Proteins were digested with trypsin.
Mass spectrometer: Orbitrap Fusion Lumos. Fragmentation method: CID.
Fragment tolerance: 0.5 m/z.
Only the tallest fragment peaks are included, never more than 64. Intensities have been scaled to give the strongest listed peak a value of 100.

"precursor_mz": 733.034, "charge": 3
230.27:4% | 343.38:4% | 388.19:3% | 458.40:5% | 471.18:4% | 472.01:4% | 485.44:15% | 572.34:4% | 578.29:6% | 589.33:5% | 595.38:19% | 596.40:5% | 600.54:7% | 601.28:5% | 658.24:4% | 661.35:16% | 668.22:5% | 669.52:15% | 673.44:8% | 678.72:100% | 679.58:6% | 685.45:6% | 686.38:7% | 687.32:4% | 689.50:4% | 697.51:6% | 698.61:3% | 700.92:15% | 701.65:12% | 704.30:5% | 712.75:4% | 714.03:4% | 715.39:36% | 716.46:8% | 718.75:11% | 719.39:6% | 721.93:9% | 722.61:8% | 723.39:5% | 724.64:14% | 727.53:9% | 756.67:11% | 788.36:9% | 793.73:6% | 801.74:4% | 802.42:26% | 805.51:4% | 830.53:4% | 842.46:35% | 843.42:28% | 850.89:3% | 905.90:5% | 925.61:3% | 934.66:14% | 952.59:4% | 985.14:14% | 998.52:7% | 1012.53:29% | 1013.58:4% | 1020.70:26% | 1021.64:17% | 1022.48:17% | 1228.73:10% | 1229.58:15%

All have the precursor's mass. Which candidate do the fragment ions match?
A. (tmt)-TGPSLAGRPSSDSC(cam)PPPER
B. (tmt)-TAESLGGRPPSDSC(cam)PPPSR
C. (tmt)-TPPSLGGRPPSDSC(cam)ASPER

(tmt)-TGPSLAGRPSSDSC(cam)PPPER, candidate A.

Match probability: 0.99
Annotation:
y5	595.38
y7	842.46
y11	1228.73
y17++	905.90
b2	388.19
b3	485.44
b4	572.34
b5	685.45
b6	756.67
b12++	678.72
b8-NH3	952.59
b12-H2O++	669.52
y5 isotope	596.40